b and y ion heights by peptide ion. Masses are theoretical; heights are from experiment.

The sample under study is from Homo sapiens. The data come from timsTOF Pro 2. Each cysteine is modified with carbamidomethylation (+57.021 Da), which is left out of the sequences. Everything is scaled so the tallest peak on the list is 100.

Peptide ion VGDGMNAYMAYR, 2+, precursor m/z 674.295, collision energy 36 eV
1. 888.403 (100) "y7"
2. 774.360 (98) "y6"
3. 1076.465 (96) "y9"
4. 338.182 (93) "y2"
5. 703.323 (82) "y5"
6. 540.260 (69) "y4"
7. 329.146 (52) "b4"
8. 272.124 (48) "b3"
9. 1019.444 (48) "y8"
10. 1191.492 (46) "y10"
11. 645.266 (46) "b7"
12. 1248.514 (46) "y11"
13. 409.219 (42) "y3"
14. 808.329 (41) "b8"
15. 1173.470 (39) "b11"
16. 574.229 (38) "b6"
17. 939.370 (36) "b9"
18. 460.186 (9) "b5"

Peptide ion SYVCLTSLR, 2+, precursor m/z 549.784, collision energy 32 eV
1. 848.466 (100) "y7"
2. 589.367 (91) "y5"
3. 749.397 (70) "y6"
4. 350.171 (54) "b3"
5. 251.103 (51) "b2"
6. 476.283 (47) "y4"
7. 510.202 (33) "b4"

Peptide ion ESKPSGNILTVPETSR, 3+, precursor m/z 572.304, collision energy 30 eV
1. 789.410 (100) "y7"
2. 700.326 (78) "b7"
3. 589.294 (61) "y5"
4. 902.494 (48) "y8"
5. 813.410 (45) "b8"
6. 492.241 (44) "y4"

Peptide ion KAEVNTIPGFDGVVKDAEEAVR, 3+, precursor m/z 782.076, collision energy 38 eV
1. 794.902 (100) "y15^2+"
2. 644.331 (88) "y12^2+"
3. 345.224 (73) "y3"
4. 789.374 (71) "y7"
5. 756.425 (60) "b7"
6. 586.817 (57) "y11^2+"
7. 643.341 (52) "b6"
8. 674.347 (51) "y6"
9. 459.238 (46) "y8^2+"
10. 1000.502 (36) "b19^2+"
11. 917.469 (35) "y8"
12. 615.312 (35) "b12^2+"
13. 329.182 (33) "b3"
14. 1172.627 (32) "y11"
15. 664.846 (32) "b13^2+"
16. 935.981 (30) "b18^2+"
17. 835.941 (30) "b16^2+"
18. 603.310 (26) "y5"
19. 1016.537 (26) "y9"
20. 508.772 (26) "y9^2+"
21. 1229.616 (26) "b12"
22. 714.380 (25) "b14^2+"
23. 851.444 (25) "y16^2+"
24. 901.968 (25) "y17^2+"
25. 586.801 (25) "b11^2+"
26. 529.287 (24) "b10^2+"
27. 474.267 (24) "y4"
28. 746.376 (22) "y14^2+"
29. 1008.523 (21) "y19^2+"
30. 542.293 (20) "b5"
31. 558.306 (20) "y10^2+"
32. 1057.568 (19) "b10"
33. 428.250 (18) "b4"
34. 1328.684 (18) "b13"
35. 717.865 (17) "y13^2+"
36. 871.460 (17) "b17^2+"
37. 853.478 (17) "b8"
38. 1287.654 (16) "y12"
39. 1073.045 (14) "y20^2+"
40. 1434.722 (14) "y13"
41. 958.989 (14) "y18^2+"
42. 1115.605 (14) "y10"
43. 1108.563 (13) "y21^2+"
44. 1588.797 (12) "y15"
45. 910.499 (10) "b9"
46. 1172.595 (9) "b11"
47. 1670.875 (7) "b16"

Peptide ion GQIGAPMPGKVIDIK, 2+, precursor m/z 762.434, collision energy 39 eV
1. 356.193 (100) "b4"
2. 427.230 (100) "b5"
3. 1097.639 (89) "y10"
4. 772.493 (78) "y7"
5. 375.224 (74) "y3"
6. 1225.697 (72) "y12"
7. 587.376 (68) "y5"
8. 488.308 (66) "y4"
9. 1377.756 (42) "b14"
10. 1264.672 (38) "b13"
11. 869.545 (19) "y8"

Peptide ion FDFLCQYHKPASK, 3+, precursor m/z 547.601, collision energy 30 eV
1. 667.389 (100) "y6"
2. 402.235 (89) "y4"
3. 747.364 (80) "y12^2+"
4. 530.330 (61) "y5"
5. 616.316 (49) "y10^2+"
6. 958.510 (49) "y8"
7. 689.850 (44) "y11^2+"
8. 263.103 (44) "b2"
9. 559.774 (37) "y9^2+"
10. 1118.541 (31) "y9"
11. 830.452 (25) "y7"
12. 410.171 (22) "b3"
13. 704.329 (19) "b11^2+"
14. 620.284 (14) "b9^2+"
15. 523.255 (12) "b4"
16. 747.845 (10) "b12^2+"

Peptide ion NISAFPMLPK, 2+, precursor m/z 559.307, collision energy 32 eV
1. 803.448 (100) "y7"
2. 585.343 (75) "y5"
3. 732.411 (74) "y6"
4. 890.480 (52) "y8"
5. 488.290 (48) "y4"

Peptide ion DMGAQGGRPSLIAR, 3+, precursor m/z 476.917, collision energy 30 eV
1. 591.839 (100) "y12^2+"
2. 563.328 (38) "y11^2+"
3. 463.780 (32) "y9^2+"
4. 527.809 (26) "y10^2+"
5. 656.409 (23) "y6"
6. 304.096 (23) "b3"

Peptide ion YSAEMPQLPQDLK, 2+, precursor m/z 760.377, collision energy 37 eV
1. 938.531 (100) "y8"
2. 582.223 (84) "b5"
3. 713.419 (55) "y6"
4. 920.418 (52) "b8"
5. 375.224 (44) "y3"
6. 322.140 (37) "b3"
7. 841.478 (36) "y7"
8. 1069.571 (33) "y9"
9. 260.197 (32) "y2"
10. 451.182 (30) "b4"
11. 1198.614 (30) "y10"
12. 600.335 (28) "y5"
13. 807.334 (25) "b7"
14. 1269.651 (23) "y11"
15. 1260.557 (15) "b11"

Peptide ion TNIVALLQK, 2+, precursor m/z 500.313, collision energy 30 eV
1. 671.445 (100) "y6"
2. 329.182 (64) "b3"
3. 275.171 (62) "y2"
4. 572.377 (60) "y5"
5. 388.255 (34) "y3"
6. 784.529 (20) "y7"

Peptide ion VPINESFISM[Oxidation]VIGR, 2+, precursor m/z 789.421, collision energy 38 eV
1. 310.213 (100) "b3"
2. 640.330 (61) "b6"
3. 553.298 (58) "b5"
4. 900.483 (58) "b8"
5. 678.360 (56) "y6"
6. 1154.587 (52) "y10"
7. 591.328 (45) "y5"
8. 1134.550 (43) "b10"
9. 791.444 (43) "y7"
10. 938.513 (43) "y8"
11. 1381.714 (28) "y12"
12. 1268.630 (26) "y11"

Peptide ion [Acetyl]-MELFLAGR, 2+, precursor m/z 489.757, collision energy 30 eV
1. 563.330 (100) "y5"
2. 805.457 (23) "y7"
3. 303.101 (22) "b2"
4. 416.262 (21) "y4"
5. 676.414 (17) "y6"
6. 563.253 (10) "b4"
7. 303.178 (9) "y3"
8. 676.337 (8) "b5"
9. 232.140 (7) "y2"
10. 416.185 (7) "b3"

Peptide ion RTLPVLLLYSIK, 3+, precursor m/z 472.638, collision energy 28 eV
1. 680.445 (100) "b6"
2. 567.361 (83) "b5"
3. 736.460 (81) "y6"
4. 371.240 (79) "b3"
5. 468.293 (65) "b4"
6. 397.268 (59) "b7^2+"
7. 623.376 (47) "y5"
8. 849.544 (41) "y7"
9. 347.229 (40) "y3"
10. 510.292 (25) "y4"
11. 793.529 (23) "b7"
12. 948.613 (12) "y8"

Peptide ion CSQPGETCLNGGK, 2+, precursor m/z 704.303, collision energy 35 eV
1. 749.361 (100) "y7"
2. 376.129 (95) "b3"
3. 920.324 (88) "b8"
4. 473.181 (83) "b4"
5. 648.313 (81) "y6"
6. 1033.408 (47) "b9"
7. 1032.478 (44) "y10"
8. 935.425 (18) "y9"